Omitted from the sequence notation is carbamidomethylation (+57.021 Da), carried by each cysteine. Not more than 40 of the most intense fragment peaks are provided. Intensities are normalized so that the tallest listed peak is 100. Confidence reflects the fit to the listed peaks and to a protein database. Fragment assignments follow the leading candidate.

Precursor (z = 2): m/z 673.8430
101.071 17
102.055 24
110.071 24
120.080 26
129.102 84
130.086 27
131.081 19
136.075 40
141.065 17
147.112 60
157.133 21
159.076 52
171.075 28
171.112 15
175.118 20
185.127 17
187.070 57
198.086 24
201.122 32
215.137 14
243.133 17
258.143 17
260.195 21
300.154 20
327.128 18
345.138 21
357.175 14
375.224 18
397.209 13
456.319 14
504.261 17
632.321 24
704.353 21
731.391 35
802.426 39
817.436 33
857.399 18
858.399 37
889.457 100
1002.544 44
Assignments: 147.112: y1 | 375.224: y3 | 504.261: y4 | 632.321: y5 | 731.391: y6 | 802.426: y7 | 889.457: y8 | 1002.544: y9 | 159.076: b2 | 345.138: b4 | 129.102: y1-H2O | 130.086: y1-NH3 | 258.143: y2-H2O | 141.065: b2-H2O | 198.086: b3-H2O | 327.128: b4-H2O | 131.081: a2 | 171.112: AV internal | 187.070: GE internal | 201.122: LS internal | 215.137: EL-CO internal | 243.133: EL internal | 300.154: GEL internal | 357.175: VQE internal | 101.071: Imm-Q | 102.055: Imm-E
Match: GTGELSAVQEVEK, very high, 99%
Modifications: none
Chemical formula: C56H95N15O23
Precursor mass error: -0.8 ppm
Matched intensity: 71%
Bonds covered: 9 of 12
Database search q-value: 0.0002
Observed mass: 1345.671 Da

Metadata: Palaeoproteomic analysis of dental calculus from premodern commoners buried in an urban cemetery, used to identify dietary proteins and assess the accessibility of food items. Calculus from each individual was extracted separately, and EDTA and pellet fractions were analysed by LC-MS/MS alongside bone collagen stable isotope analysis. Sample details: organism: Homo sapiens; material: dental calculus (archaeological). The digesting enzyme was trypsin. Instrument: Q Exactive Plus, HCD.